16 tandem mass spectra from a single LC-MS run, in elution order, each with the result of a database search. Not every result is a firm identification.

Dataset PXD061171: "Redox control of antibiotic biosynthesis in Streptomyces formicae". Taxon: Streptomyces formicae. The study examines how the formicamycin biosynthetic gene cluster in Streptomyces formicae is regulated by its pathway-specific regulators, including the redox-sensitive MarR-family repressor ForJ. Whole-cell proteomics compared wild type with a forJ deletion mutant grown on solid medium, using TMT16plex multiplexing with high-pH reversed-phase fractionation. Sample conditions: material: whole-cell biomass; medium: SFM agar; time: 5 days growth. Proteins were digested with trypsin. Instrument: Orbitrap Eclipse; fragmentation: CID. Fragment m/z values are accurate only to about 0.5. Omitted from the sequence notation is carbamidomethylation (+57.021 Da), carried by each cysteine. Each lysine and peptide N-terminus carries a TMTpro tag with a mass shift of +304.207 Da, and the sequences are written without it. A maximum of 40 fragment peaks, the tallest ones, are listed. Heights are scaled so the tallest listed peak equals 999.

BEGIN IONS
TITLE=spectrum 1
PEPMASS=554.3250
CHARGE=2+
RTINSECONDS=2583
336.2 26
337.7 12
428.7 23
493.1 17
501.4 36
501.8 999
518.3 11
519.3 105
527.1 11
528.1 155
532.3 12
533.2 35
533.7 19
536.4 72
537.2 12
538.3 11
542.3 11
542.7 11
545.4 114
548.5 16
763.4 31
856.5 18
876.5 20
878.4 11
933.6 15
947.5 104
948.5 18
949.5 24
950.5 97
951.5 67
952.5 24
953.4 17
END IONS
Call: GSATAALGR
Est. probability: 85%
Peaks accounted for: prec-H2O++ = 545.4 | b6 = 763.4

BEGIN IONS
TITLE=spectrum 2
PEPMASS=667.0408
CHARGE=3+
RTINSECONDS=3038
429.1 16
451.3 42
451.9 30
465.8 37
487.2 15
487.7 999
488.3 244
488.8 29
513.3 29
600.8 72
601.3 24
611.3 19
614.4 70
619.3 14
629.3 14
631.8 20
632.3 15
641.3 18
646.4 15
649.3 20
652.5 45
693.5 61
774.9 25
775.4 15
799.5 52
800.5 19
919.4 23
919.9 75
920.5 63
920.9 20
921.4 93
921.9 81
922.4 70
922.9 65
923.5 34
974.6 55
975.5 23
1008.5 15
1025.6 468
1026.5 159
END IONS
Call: RVTTPDPEGQYK
Est. probability: 99%
Peaks accounted for: b6++ = 487.7 | y6 = 1025.6 | y6 13C = 1026.5 | b8++ = 600.8 | y2 = 614.4 | b10++ = 693.5 | b6 = 974.6 | y4 = 799.5 | y1 = 451.3 | y6++ = 513.3 | b11++ = 774.9 | b6 13C = 975.5 | y4 13C = 800.5

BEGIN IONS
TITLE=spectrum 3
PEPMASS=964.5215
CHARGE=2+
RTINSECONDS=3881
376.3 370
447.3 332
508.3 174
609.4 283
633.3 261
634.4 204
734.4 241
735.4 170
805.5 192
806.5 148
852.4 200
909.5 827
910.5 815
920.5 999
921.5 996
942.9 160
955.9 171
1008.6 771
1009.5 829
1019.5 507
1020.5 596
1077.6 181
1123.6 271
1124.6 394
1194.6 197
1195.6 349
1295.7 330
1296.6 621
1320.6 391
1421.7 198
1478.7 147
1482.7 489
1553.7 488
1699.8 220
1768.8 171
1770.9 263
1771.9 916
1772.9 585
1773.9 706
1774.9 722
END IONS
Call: AAWTADVGGGETGK
Est. probability: 99%
Peaks accounted for: b6 = 920.5 | y7 = 909.5 | y8 = 1008.6 | b7 = 1019.5 | b1 = 376.3 | b2 = 447.3 | y11 = 1295.7 | y3 = 609.4 | y9 = 1123.6 | b3 = 633.3 | b4 = 734.4 | y6 = 852.4 | y10 = 1194.6 | b5 = 805.5 | y2 = 508.3

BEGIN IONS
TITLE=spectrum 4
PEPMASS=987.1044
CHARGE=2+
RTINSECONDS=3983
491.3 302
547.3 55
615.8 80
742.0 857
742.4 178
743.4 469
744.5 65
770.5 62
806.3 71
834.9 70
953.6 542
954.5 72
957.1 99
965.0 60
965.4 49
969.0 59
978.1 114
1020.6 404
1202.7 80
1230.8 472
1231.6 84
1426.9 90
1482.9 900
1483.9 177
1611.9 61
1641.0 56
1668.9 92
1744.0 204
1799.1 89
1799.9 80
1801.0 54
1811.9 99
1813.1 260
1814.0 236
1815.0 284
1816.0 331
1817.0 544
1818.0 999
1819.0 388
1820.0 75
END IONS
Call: GEPKPIPVLTSAR
Est. probability: 99%
Peaks accounted for: y11 = 1482.9 | y11++ = 742.0 | y9 = 953.6 | b6 = 1230.8 | y7 = 743.4 | b4 = 1020.6 | b2 = 491.3 | y11 13C = 1483.9 | prec-H2O++ = 978.1 | b8 = 1426.9 | b12 = 1799.1 | b6 13C = 1231.6 | a6 = 1202.7 | b6++ = 615.8 | b12 13C = 1799.9 | y9 13C = 954.5 | y12++ = 806.3 | y7 13C = 744.5 | b9++ = 770.5 | y12 = 1611.9 | b10 = 1641.0 | y5 = 547.3

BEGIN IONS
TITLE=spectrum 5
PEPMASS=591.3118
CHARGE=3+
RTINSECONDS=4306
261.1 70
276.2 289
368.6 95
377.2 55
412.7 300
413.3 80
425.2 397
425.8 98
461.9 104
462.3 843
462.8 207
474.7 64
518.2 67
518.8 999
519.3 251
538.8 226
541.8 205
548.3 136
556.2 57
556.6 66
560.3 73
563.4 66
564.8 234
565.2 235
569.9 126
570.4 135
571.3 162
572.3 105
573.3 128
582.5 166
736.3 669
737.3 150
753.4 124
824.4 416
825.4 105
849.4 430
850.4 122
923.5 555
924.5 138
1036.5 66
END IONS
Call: GYIDAVIM[+15.9949]PSETR
Est. probability: 90%
Peaks accounted for: b7++ = 518.8 | b6++ = 462.3 | y6 = 736.3 | b6 = 923.5 | y7 = 849.4 | b5 = 824.4 | y7++ = 425.2 | b5++ = 412.7 | y2 = 276.2 | y5-H2O = 571.3 | y6 13C = 737.3 | b6 13C = 924.5 | b4 = 753.4 | y7 13C = 850.4 | b5 13C = 825.4 | y6++ = 368.6 | b7 = 1036.5 | y8++ = 474.7 | b4++ = 377.2

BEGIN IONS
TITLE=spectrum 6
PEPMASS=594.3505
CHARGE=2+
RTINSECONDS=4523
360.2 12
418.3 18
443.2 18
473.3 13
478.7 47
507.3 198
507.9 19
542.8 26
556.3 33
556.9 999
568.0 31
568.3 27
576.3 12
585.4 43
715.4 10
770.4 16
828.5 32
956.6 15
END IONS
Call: IPEAIGAGVG
Est. probability: 90%
Peaks accounted for: b8++ = 507.3 | prec-H2O++ = 585.4 | b5 = 828.5 | b1 = 418.3 | b7 = 956.6 | b4 = 715.4

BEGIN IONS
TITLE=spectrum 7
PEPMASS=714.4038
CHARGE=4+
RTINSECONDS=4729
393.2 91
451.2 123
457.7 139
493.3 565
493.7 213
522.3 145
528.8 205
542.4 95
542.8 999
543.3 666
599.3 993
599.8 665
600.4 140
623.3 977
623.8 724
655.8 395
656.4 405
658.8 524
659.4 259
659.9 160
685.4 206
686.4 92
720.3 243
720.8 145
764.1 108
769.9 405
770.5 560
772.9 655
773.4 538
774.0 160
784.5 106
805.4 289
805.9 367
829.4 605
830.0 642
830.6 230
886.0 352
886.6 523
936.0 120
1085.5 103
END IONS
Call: EVHDEAVLLEVAPGVHAVYAK
Est. probability: 99%
Peaks accounted for: b7++ = 542.8 | b8++ = 599.3 | y9++ = 623.3 | y12++ = 772.9 | y13++ = 830.0 | b6++ = 493.3 | y10++ = 658.8 | b11++ = 769.9 | b12++ = 805.9 | y14++ = 886.0 | b10++ = 720.3 | y3 = 685.4 | y2 = 522.3 | b5++ = 457.7 | y1 = 451.2 | y15++ = 936.0 | y12-H2O++ = 764.1 | y4 = 784.5 | b18++ = 1085.5 | y3 13C = 686.4 | b4++ or y4++ = 393.2

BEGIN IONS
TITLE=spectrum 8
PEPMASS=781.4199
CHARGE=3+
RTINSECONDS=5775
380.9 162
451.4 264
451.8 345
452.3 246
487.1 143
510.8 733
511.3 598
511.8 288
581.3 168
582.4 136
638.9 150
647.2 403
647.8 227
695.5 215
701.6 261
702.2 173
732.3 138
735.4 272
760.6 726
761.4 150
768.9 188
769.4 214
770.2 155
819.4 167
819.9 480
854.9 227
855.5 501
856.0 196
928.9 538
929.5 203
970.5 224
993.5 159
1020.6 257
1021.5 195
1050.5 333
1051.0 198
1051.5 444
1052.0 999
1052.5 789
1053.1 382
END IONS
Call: none found

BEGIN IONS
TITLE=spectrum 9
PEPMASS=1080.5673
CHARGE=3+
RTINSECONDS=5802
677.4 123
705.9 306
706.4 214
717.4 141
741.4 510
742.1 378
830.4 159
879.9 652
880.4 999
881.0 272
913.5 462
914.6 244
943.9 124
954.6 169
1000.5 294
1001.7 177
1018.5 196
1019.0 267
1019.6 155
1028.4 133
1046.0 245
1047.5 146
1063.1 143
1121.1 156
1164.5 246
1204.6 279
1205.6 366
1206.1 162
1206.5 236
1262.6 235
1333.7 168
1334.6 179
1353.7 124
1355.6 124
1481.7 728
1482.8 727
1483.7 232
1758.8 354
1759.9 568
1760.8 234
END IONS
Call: IHTSGLPEVDGAPGGTLEGFGILADELNR
Est. probability: 90%
Peaks accounted for: y17++ = 880.4 | b12 = 1481.7 | b12 13C = 1482.8 | b12++ = 741.4 | b6 = 913.5 | b22++ = 1205.6 | y17 = 1758.8 | b11++ = 705.9 | y9 = 1000.5 | y11 = 1204.6 | b18++ = 1019.0 | y23++ = 1164.5 | b6 13C = 914.6 | b23++ = 1262.6 | y12 = 1333.7 | y7 = 830.4 | b19++ = 1047.5 | y6 = 717.4 | b10 = 1353.7 | y19++ = 943.9 | b25++ = 1355.6 | b10++ = 677.4

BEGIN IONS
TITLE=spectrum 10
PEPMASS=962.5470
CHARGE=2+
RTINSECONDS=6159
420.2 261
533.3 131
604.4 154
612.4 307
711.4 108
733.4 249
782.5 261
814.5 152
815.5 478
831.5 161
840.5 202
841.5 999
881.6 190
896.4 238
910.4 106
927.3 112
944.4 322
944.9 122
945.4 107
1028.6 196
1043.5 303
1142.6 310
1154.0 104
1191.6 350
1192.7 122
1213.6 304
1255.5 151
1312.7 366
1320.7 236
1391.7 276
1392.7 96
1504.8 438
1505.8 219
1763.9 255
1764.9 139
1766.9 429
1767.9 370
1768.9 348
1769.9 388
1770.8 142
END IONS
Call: DLAEYFVAVGPGILR
Est. probability: 99%
Peaks accounted for: y14 = 1504.8 | b9 = 1312.7 | y11 = 1191.6 | b7 = 1142.6 | y6 = 612.4 | b8 = 1213.6 | b6 = 1043.5 | y13 = 1391.7 | b1 = 420.2 | y8 = 782.5 | b4 = 733.4 | b5 = 896.4 | y12 = 1320.7 | y10 = 1028.6 | y9 = 881.6 | b3 = 604.4 | b2 = 533.3 | y11 13C = 1192.7 | y7 = 711.4 | y13 13C = 1392.7

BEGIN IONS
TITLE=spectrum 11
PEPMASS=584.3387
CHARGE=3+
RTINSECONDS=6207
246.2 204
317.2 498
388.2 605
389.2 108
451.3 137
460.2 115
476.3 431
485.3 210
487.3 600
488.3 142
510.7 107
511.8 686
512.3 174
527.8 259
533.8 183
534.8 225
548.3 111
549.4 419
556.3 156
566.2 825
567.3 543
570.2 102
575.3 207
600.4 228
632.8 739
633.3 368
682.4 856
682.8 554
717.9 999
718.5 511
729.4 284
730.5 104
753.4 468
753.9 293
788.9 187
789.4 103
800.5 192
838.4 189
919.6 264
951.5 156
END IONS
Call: ELSFGLAELVAAAR
Est. probability: 99%
Peaks accounted for: b11++ = 717.9 | b10++ = 682.4 | b9++ = 632.8 | b7++ = 511.8 | y4 = 388.2 | y5 = 487.3 | y3 = 317.2 | b12++ = 753.4 | y7 = 729.4 | y6 = 600.4 | y2 = 246.2 | y8 = 800.5 | b5 = 838.4 | b13++ = 788.9 | b6 = 951.5 | y5 13C = 488.3 | y4 13C = 389.2 | y7 13C = 730.5

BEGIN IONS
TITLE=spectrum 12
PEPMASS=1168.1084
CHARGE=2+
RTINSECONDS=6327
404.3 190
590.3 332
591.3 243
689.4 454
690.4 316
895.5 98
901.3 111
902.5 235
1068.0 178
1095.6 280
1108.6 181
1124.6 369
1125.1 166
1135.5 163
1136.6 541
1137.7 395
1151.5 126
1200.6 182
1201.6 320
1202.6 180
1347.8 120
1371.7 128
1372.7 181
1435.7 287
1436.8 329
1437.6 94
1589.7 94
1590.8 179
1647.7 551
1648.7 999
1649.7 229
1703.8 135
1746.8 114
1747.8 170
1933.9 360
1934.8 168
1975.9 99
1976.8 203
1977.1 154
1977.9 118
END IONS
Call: VGEVPDIADAVAFLASDDAR
Est. probability: 90%
Peaks accounted for: b4 = 689.4 | b3 = 590.3 | b1 = 404.3 | b9 = 1200.6 | y11 = 1135.5 | b6 = 901.3

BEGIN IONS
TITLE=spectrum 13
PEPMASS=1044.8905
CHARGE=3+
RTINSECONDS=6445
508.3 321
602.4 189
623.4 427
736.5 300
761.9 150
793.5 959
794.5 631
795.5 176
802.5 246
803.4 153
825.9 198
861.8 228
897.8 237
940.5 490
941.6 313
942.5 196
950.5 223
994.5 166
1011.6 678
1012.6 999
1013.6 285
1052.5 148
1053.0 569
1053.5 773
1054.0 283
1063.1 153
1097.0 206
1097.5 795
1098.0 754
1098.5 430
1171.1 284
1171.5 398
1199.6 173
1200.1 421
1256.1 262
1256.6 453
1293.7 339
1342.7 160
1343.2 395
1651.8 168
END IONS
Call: VVVTVFDDIDGGEAAETVAFGLDGK
Est. probability: 90%
Peaks accounted for: y5 = 793.5 | b19++ = 1097.5 | y7 = 1011.6 | y5 13C = 794.5 | y6 = 940.5 | y3 = 623.4 | y2 = 508.3 | y6 13C = 941.6 | y4 = 736.5 | b20++ = 1171.1 | b22++ = 1256.1 | b5 = 802.5 | b14++ = 861.8 | b13++ or y14-H2O++ = 825.9 | b3 = 602.4 | y7-NH3 = 994.5 | b5 13C = 803.4 | b12++ = 761.9 | b18-H2O++ = 1052.5

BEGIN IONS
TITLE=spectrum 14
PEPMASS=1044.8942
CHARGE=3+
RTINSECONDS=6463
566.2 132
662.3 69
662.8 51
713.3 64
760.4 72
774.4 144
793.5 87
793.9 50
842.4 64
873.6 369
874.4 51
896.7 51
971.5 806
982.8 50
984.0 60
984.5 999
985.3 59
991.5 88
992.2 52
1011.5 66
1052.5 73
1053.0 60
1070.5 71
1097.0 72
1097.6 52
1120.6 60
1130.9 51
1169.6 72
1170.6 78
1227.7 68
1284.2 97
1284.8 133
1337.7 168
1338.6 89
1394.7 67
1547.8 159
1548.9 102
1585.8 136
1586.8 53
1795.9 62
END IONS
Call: GWLVLPAGATADEPLPAVVEYIGYGGGR
Est. probability: 90%
Peaks accounted for: y9 = 971.5 | b5 = 873.6 | y13 = 1337.7 | y15 = 1547.8 | y15++ = 774.4 | b13 = 1585.8 | y6 = 566.2 | y15 13C = 1548.9 | b22++ or y26-H2O++ = 1284.2 | y13 13C = 1338.6 | b13++ = 793.5 | y10-H2O = 1052.5 | y11 = 1169.6 | b4 = 760.4 | y10 = 1070.5 | y7-NH3 = 662.3 | b24++ = 1394.7 | y8 = 842.4 | b15 = 1795.9 | b13 13C = 1586.8 | b5 13C = 874.4 | y17++ = 896.7

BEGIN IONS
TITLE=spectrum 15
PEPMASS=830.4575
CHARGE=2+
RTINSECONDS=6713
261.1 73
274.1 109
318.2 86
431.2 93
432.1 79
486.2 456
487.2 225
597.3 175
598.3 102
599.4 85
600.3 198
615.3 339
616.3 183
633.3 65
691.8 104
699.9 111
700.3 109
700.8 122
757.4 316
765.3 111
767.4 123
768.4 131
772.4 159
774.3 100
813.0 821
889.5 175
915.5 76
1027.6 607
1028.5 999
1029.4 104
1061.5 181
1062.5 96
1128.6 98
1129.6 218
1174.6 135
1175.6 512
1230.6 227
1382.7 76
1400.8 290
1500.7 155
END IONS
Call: no peptide assigned

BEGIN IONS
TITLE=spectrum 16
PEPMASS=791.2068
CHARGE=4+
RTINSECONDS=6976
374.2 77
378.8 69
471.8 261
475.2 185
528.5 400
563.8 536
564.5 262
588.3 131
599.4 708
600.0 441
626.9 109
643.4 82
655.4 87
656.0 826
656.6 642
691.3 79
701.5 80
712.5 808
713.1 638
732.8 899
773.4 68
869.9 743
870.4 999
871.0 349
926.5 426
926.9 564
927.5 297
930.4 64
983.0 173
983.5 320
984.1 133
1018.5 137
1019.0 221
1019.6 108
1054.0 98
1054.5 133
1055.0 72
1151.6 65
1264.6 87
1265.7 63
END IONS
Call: APVAIDALAALLPAALEEDQALLLTQAR
Est. probability: 90%
Peaks accounted for: y16++ = 870.4 | y17++ = 926.9 | b8++ = 528.5 | y18++ = 983.5 | b7++ = 471.8 | y19++ = 1019.0 | y4 = 475.2 | y20++ = 1054.5 | y5 = 588.3 | b4 = 643.4 | y6 = 701.5 | y3 = 374.2 | b5++ = 378.8